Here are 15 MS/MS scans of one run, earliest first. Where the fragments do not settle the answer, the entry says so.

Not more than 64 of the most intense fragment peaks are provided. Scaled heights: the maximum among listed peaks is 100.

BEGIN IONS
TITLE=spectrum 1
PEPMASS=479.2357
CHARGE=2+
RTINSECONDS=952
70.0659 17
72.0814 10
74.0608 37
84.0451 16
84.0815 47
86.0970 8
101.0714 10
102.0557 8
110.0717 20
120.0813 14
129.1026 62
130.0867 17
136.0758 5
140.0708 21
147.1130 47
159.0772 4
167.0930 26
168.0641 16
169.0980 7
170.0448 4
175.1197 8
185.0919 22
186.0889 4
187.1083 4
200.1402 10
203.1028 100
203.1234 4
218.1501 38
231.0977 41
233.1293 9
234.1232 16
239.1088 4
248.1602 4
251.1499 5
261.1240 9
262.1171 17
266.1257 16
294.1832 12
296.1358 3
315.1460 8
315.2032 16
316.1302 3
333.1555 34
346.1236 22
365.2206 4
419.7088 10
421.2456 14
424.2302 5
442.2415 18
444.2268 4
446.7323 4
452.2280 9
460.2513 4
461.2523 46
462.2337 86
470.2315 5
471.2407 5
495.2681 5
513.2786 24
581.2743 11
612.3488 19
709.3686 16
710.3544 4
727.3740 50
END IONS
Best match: TEDVAH[Carbamidomethyl]TK
Match confidence: fairly high
Calculated monoisotopic mass: 956.4563 Da | Bond coverage: 6 of 7 | Organism: Drosophila melanogaster | Measured neutral mass: 956.457 Da | Order not fixed by the main ion series: T1-E2
Assignments:
147.11  y1
248.16  y2
442.24  y3
513.28  y4
612.35  y5
727.37  y6
231.10  b2
346.12  b3
129.10  y1-H2O
130.09  y1-NH3
424.23  y3-H2O
495.27  y4-H2O
709.37  y6-H2O
710.35  y6-NH3
419.71  y7-H2O^2+
74.06  a1
203.10  a2
470.23  prec-H2O^2+
72.08  imm V
84.05  imm E-H2O
84.08  imm K-NH3
102.06  imm E
110.07  imm H

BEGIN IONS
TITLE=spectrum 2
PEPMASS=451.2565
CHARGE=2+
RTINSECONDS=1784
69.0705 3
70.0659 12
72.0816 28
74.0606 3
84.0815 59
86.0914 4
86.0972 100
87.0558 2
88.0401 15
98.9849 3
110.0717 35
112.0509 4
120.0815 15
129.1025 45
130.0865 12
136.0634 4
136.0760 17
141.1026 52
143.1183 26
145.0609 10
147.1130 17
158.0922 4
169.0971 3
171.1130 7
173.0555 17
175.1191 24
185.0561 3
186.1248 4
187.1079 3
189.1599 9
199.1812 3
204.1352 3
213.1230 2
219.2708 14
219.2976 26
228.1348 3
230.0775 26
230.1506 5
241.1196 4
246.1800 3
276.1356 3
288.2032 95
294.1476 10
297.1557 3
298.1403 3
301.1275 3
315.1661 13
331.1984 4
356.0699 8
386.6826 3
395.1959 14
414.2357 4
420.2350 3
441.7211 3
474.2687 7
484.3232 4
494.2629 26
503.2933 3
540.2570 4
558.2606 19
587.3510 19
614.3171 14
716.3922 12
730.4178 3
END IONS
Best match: K[Carbamidomethyl]EIADLR
Match confidence: very low
Measured neutral mass: 900.498 Da
Assignments:
175.12  y1
288.20  y2
474.27  y4
587.35  y5
716.39  y6
315.17  b2
614.32  b5
158.09  y1-NH3
297.16  b2-H2O
298.14  b2-NH3
86.10  imm L/I
88.04  imm D

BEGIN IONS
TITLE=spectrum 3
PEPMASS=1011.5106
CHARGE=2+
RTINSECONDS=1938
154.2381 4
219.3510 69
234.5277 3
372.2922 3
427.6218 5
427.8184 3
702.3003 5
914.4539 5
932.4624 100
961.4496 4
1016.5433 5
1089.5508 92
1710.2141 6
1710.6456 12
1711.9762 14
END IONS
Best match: no reliable match
Measured neutral mass: 2021.007 Da

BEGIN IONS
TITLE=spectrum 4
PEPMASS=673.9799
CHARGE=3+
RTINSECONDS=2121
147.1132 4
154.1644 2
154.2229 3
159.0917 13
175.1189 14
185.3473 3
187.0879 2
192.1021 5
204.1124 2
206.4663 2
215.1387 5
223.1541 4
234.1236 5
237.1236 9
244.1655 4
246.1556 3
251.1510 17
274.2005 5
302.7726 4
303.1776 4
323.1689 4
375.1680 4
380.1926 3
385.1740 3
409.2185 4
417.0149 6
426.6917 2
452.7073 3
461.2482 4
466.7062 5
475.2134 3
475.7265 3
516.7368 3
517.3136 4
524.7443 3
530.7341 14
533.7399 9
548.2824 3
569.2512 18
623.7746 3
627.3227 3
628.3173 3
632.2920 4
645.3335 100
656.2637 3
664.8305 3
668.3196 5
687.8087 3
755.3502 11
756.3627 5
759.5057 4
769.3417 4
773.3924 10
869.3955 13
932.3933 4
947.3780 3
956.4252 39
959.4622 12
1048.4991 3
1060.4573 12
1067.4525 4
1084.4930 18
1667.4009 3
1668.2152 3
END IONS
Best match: LHEHHDYQWQPSQSAR as its M+1 isotope
Match confidence: high
Calculated monoisotopic mass: 2017.9143 Da | Bond coverage: 11 of 15 | Organism: Drosophila melanogaster | Measured neutral mass: 2018.918 Da (M+1 peak) | Order not fixed by the main ion series: L1-H2, H4-D6, Q13-S14
Assignments:
175.12  y1
246.16  y2
461.25  y4
548.28  y5
645.33  y6
323.17  y6^2+
773.39  y7
959.46  y8
251.15  b2
380.19  b3
769.34  b6
385.17  b6^2+
932.39  b7
466.71  b7^2+
1060.46  b8
530.73  b8^2+
623.77  b9^2+
687.81  b10^2+
627.32  y6-H2O
628.32  y6-NH3
756.36  y7-NH3
223.15  a2
159.09  imm W

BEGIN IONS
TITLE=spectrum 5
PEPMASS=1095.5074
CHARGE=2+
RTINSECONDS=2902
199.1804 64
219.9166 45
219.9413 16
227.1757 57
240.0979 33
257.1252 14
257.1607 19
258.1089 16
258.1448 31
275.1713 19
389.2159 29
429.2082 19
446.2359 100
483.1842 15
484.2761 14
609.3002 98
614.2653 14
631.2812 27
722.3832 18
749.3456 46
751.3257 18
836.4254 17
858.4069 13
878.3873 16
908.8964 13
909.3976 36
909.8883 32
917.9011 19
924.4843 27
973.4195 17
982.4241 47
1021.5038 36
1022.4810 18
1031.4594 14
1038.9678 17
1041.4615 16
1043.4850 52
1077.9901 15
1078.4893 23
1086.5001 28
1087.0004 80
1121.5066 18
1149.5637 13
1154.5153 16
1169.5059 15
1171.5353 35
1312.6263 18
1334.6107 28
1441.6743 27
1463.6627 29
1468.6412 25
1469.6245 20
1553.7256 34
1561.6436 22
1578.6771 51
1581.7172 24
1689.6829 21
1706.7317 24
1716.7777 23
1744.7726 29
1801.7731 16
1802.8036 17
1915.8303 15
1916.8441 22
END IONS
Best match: LLEQQDEYQGQNIYGNQK plus a sodium ion in place of a proton (+21.982 Da), site not determined
Match confidence: fairly high
Organism: Drosophila melanogaster | Measured neutral mass: 2189.000 Da
Assignments:
275.17  y2
389.22  y3
446.24  y4
609.30  y5
722.38  y6
836.43  y7
1021.50  y9
1149.56  y10
1312.63  y11
1441.67  y12
1578.68  y13
1706.73  y14
917.90  y15^2+
982.42  y16^2+
1038.97  y17^2+
227.18  b2
484.28  b4
749.35  b6
878.39  b7
1041.46  b8
1169.51  b9
1468.64  b12
1581.72  b13
1744.77  b14
1915.83  b16
257.16  y2-H2O
258.14  y2-NH3
429.21  y4-NH3
1561.64  y13-NH3
908.90  y15-H2O^2+
909.40  y15-NH3^2+
973.42  y16-H2O^2+
199.18  a2
1553.73  a13
1716.78  a14
1086.50  prec-H2O^2+
1087.00  prec-NH3^2+
240.10  internal-EQ-H2O
257.13  internal-QQ
258.11  internal-EQ
1916.84  b16 iso1

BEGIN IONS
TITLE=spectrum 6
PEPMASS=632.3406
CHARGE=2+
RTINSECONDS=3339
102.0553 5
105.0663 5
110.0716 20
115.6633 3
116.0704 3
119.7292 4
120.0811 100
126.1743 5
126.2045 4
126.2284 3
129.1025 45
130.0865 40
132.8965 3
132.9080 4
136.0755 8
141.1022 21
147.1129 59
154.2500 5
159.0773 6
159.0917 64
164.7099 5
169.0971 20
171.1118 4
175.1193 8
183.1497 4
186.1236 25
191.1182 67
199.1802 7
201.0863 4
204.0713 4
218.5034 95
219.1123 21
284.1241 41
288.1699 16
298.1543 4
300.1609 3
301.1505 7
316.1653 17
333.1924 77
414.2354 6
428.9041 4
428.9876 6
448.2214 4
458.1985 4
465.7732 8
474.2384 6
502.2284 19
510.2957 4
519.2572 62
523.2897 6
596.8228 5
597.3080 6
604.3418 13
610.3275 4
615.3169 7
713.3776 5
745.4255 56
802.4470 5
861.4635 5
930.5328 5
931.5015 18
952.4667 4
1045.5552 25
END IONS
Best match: AFDK[Carbamidomethyl]IIGEWK
Match confidence: medium
Measured neutral mass: 1262.667 Da
Assignments:
147.11  y1
333.19  y2
930.53  y7
465.77  y7^2+
523.29  y8^2+
596.82  y9^2+
219.11  b2
519.26  b4
745.43  b6
802.45  b7
129.10  y1-H2O
130.09  y1-NH3
316.17  y2-NH3
502.23  b4-NH3
615.32  b5-NH3
191.12  a2
171.11  internal-IG
301.15  internal-DK[Carbamidomethyl]
414.24  internal-DK[Carbamidomethyl]I
448.22  internal-FDK[Carbamidomethyl]
102.06  imm E
120.08  imm F
159.09  imm W

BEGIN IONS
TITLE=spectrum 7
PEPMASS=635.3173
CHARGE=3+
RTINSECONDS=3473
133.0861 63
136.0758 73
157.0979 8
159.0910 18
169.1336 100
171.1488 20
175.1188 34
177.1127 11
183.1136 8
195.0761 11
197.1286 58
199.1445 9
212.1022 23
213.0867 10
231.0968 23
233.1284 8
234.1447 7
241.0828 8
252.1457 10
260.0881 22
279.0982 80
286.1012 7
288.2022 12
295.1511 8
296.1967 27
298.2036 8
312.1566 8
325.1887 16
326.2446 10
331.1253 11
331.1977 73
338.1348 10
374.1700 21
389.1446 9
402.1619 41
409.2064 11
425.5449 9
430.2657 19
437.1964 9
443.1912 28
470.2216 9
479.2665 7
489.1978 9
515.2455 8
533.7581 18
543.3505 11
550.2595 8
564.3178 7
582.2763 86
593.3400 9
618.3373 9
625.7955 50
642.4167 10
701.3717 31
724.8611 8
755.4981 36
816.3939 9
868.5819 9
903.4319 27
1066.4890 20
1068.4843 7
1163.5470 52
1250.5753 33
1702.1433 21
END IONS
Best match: EEPVVVSPYSDHFELR as its M+1 isotope
Match confidence: high
Calculated monoisotopic mass: 1901.9159 Da | Bond coverage: 10 of 15 | Measured neutral mass: 1902.930 Da (M+1 peak) | Order not fixed by the main ion series: E1-V4, F13-E14
Assignments:
175.12  y1
288.20  y2
564.32  y4
701.37  y5
816.39  y6
903.43  y7
1066.49  y8
1163.55  y9
582.28  y9^2+
1250.58  y10
625.80  y10^2+
724.86  y12^2+
241.08  b2-H2O
338.13  b3-H2O
231.10  a2
296.20  internal-PVV
136.08  imm Y

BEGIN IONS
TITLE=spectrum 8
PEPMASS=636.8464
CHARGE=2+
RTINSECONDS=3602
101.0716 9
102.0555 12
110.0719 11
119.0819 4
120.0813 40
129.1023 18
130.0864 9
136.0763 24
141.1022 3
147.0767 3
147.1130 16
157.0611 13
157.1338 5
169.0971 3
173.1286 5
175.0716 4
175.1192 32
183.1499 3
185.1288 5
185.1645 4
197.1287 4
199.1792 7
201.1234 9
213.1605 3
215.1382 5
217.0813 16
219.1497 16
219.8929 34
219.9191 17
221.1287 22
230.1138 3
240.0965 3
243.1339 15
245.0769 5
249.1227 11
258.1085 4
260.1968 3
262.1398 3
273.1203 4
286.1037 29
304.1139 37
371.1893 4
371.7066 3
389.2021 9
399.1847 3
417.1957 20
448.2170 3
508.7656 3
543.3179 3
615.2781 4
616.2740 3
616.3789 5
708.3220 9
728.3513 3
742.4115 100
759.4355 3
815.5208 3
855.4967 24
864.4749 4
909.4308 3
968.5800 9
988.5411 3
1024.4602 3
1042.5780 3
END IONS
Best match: SSEIIPLELDR as its M+1 isotope
Match confidence: high
Calculated monoisotopic mass: 1270.6769 Da | Bond coverage: 5 of 10 | Organism: Drosophila melanogaster | Measured neutral mass: 1271.678 Da (M+1 peak) | Order not fixed by the main ion series: P6-D10
Assignments:
175.12  y1
742.41  y6
371.71  y6^2+
855.50  y7
968.58  y8
175.07  b2
304.11  b3
417.20  b4
273.12  y2-NH3
157.06  b2-H2O
286.10  b3-H2O
399.18  b4-H2O
147.08  a2
389.20  a4
215.14  internal-EI-CO
217.08  internal-SE
243.13  internal-EI
102.06  imm E

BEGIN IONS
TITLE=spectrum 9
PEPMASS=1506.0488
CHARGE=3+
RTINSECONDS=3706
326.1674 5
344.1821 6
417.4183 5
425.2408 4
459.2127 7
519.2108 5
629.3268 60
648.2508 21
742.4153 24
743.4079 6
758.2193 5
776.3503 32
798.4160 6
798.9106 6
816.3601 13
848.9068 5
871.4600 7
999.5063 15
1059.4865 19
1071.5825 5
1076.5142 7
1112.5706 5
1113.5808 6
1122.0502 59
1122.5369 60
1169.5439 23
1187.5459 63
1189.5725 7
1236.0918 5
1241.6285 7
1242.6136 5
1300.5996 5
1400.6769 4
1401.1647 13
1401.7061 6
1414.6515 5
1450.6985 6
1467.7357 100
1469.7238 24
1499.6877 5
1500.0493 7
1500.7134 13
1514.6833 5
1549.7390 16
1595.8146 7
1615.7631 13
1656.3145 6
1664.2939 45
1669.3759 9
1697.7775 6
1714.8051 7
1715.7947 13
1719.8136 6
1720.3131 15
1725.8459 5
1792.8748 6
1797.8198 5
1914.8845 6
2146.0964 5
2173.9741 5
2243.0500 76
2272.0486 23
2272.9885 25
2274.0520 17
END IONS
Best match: IETVEEDDKQPETTVTVEEVPYEEEKPEEIQELPEEVR as its M+2 isotope
Match confidence: fairly high
Calculated monoisotopic mass: 4513.1283 Da | Bond coverage: 17 of 37 | Organism: Drosophila melanogaster | Measured neutral mass: 4515.125 Da (M+2 peak) | Order not fixed by the main ion series: I1-T3, V4-D7, D8-K9, P11-T13, T16-V17, E19-V20, P21-E25, P27-E28, E29-I30, P34-R38
Assignments:
629.33  y5
742.42  y6
871.46  y7
999.51  y8
1241.63  y10
1467.74  y12
1595.81  y13
798.42  y13^2+
2243.05  y18
1122.05  y18^2+
1236.09  y20^2+
1300.60  y21^2+
1400.68  y23^2+
1500.71  y25^2+
1664.29  y28^2+
344.18  b3
816.36  b7
1059.49  b9
1187.55  b10
1514.68  b13
1615.76  b14
1714.81  b15
1914.88  b17
2272.05  b20
1450.70  y12-NH3
1719.81  y29-NH3^2+
326.17  b3-H2O
425.24  b4-H2O
1169.54  b10-H2O
1697.78  b15-NH3
848.91  b15-H2O^2+
1797.82  b16-H2O
1499.69  prec-NH3^3+
519.21  internal-PYEE
648.25  internal-PYEEE
776.35  internal-PYEEEK
798.91  y13^2+ iso1
1715.79  b15 iso1
1720.31  y29-NH3^2+ iso1

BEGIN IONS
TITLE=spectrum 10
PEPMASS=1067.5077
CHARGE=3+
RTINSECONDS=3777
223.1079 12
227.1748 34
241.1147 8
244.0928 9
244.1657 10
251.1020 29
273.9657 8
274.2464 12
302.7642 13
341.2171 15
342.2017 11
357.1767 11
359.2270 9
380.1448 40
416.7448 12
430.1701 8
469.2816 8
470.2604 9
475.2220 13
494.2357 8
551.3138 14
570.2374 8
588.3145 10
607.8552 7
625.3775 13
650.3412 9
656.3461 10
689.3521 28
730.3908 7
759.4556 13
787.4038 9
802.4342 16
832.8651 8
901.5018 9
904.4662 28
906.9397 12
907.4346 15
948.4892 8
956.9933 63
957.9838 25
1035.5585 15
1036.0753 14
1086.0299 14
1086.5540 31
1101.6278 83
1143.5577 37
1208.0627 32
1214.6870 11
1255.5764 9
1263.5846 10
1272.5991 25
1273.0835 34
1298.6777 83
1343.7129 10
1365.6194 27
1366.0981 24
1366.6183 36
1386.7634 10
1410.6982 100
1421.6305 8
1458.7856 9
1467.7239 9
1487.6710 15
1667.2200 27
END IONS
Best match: LLDQWEEDEEPLEDDELPEHLRPQPK as its M+1 isotope
Match confidence: high
Calculated monoisotopic mass: 3198.4993 Da | Bond coverage: 15 of 25 | Organism: Drosophila melanogaster | Measured neutral mass: 3199.501 Da (M+1 peak) | Order not fixed by the main ion series: P11-E13, D15-E16, P18-L21, P23-Q24, P25-K26
Assignments:
244.17  y2
469.28  y4
625.38  y5
1101.63  y9
551.31  y9^2+
1214.69  y10
607.86  y10^2+
1458.79  y12
787.40  y13^2+
956.99  y16^2+
1086.03  y18^2+
1143.56  y19^2+
1208.06  y20^2+
1272.60  y21^2+
1365.62  y22^2+
227.17  b2
342.20  b3
470.26  b4
656.35  b5
1366.10  b22^2+
948.49  y16-NH3^2+
1263.58  y21-H2O^2+
357.18  internal-LDQ
430.17  internal-DQW
570.24  internal-PLEDD

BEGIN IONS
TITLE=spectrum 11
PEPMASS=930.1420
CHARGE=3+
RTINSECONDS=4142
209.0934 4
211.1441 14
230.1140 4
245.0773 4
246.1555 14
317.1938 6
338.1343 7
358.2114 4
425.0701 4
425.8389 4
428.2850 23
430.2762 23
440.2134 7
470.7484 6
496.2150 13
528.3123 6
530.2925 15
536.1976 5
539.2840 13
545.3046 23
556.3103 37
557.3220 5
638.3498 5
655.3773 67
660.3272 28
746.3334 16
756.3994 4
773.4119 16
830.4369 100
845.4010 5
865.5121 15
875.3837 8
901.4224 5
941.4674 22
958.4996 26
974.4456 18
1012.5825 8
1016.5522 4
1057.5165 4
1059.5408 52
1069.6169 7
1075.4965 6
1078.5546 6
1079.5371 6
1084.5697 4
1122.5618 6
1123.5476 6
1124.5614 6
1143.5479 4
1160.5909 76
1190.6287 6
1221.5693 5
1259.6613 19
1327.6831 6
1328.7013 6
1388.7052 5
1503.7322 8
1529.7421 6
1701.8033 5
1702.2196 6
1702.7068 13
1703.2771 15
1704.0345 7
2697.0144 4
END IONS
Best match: [Carbamidomethyl]-VDKGVVPLFGSEDEVTTQGLDDLAAR
Match confidence: low
Close rivals: VDK[Carbamidomethyl]GVVPLFGSEDEVTTQGLDDLAAR [very low]
Same sequence; the site is what is uncertain.
Measured neutral mass: 2787.404 Da
Assignments, taking the likeliest candidate:
246.16  y2
317.19  y3
430.28  y4
545.30  y5
660.33  y6
773.41  y7
830.44  y8
958.50  y9
1059.54  y10
1160.59  y11
1259.66  y12
1388.71  y13
1503.73  y14
556.31  b5
655.38  b6
865.51  b8
1012.58  b9
1069.62  b10
1529.74  b14
1122.56  b21^2+
756.40  y7-NH3
941.47  y9-NH3
470.75  y9-H2O^2+
1143.55  y11-NH3
1701.80  y16-H2O
440.21  b4-NH3
539.28  b5-NH3
638.35  b6-NH3
528.31  a5
211.14  internal-PL
230.11  internal-TQ
245.08  internal-ED
358.21  internal-PLF

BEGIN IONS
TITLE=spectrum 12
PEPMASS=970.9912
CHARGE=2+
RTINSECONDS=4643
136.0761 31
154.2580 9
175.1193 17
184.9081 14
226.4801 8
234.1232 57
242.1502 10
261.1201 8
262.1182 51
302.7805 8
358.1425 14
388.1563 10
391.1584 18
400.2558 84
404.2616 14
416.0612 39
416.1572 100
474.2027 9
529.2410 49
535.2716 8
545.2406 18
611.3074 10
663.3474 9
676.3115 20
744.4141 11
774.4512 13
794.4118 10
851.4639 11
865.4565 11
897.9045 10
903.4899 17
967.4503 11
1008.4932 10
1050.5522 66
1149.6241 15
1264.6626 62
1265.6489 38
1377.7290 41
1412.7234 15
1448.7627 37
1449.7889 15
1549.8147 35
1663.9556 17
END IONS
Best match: NFETALDVFEQEITKR as its M+1 isotope
Match confidence: high
Calculated monoisotopic mass: 1938.9687 Da | Bond coverage: 11 of 15 | Organism: Drosophila melanogaster | Measured neutral mass: 1939.968 Da (M+1 peak) | Order not fixed by the main ion series: N1-F2, Q11-I13, T14-K15
Assignments:
175.12  y1
404.26  y3
774.45  y6
903.49  y7
1050.55  y8
1149.62  y9
1264.66  y10
1377.73  y11
1448.76  y12
1549.81  y13
262.12  b2
391.16  b3
474.20  b4-H2O
545.24  b5-H2O
234.12  a2

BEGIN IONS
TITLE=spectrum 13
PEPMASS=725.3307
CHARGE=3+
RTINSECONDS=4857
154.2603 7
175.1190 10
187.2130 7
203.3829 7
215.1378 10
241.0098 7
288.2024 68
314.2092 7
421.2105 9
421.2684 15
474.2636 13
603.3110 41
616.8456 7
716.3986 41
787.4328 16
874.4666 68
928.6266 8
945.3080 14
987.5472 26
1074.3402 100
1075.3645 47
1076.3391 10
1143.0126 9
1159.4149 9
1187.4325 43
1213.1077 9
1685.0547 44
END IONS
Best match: C[Carbamidomethyl]YEEHEN[Ammonia-loss]EIISALEADLR
Match confidence: medium
Measured neutral mass: 2172.970 Da
Assignments:
175.12  y1
288.20  y2
474.26  y4
603.31  y5
716.40  y6
787.43  y7
874.47  y8
987.55  y9
945.31  b7
1074.34  b8
1187.43  b9
314.21  internal-IIS

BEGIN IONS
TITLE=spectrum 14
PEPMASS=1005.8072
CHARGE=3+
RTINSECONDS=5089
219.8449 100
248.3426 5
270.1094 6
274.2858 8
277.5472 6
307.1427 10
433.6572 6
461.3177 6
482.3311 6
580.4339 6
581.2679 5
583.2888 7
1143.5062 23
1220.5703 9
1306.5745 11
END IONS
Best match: TTHDFGYVALDILYVYGEDTGTYIC[Carbamidomethyl]K as its M+1 isotope
Match confidence: low
Measured neutral mass: 3014.400 Da (M+1 peak)
Assignments:
307.14  y2
583.29  y4
1143.51  y10
1306.57  y11
1220.57  b11

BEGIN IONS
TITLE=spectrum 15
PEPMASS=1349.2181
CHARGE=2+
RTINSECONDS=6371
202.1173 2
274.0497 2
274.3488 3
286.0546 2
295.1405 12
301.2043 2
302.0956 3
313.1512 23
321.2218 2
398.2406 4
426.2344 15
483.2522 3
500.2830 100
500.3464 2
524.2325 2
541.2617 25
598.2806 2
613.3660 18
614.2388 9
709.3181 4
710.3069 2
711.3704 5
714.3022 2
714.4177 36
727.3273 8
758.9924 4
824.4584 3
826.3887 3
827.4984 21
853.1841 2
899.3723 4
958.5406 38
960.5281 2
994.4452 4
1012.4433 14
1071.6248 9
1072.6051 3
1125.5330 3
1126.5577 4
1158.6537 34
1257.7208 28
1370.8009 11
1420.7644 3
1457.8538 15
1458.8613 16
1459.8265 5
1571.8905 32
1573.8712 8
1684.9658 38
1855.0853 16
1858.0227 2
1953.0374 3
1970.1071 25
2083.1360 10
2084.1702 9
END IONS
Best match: DGEPSQIDGILNSIVSIMITIPLDR as its M+1 isotope
Match confidence: high
Calculated monoisotopic mass: 2695.4102 Da | Bond coverage: 17 of 24 | Organism: Drosophila melanogaster | Measured neutral mass: 2696.422 Da (M+1 peak) | Order not fixed by the main ion series: D1-E3, P4-Q6, P22-R25
Assignments:
500.28  y4
613.37  y5
714.42  y6
827.50  y7
958.54  y8
1071.62  y9
1158.65  y10
1257.72  y11
1370.80  y12
1457.85  y13
1571.89  y14
1684.97  y15
1855.09  y17
1970.11  y18
302.10  b3
614.24  b6
727.33  b7
899.37  b9
1012.44  b10
1125.53  b11
483.25  y4-NH3
1953.04  y18-NH3
709.32  b7-H2O
710.31  b7-NH3
994.45  b10-H2O
295.14  internal-PSQ-H2O
313.15  internal-PSQ
398.24  internal-GILN
426.23  internal-PSQI
541.26  internal-PSQID
598.28  internal-PSQIDG
1458.86  y13 iso1

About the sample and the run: The sample was taken from Drosophila melanogaster. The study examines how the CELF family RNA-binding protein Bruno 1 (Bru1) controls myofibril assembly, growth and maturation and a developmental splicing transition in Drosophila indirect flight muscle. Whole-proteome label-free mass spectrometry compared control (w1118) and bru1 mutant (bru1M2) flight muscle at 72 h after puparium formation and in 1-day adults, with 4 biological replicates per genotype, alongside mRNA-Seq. Sample details: material: flight muscle. Digestion: trypsin. Spectra were recorded on Q Exactive HF using HCD fragmentation.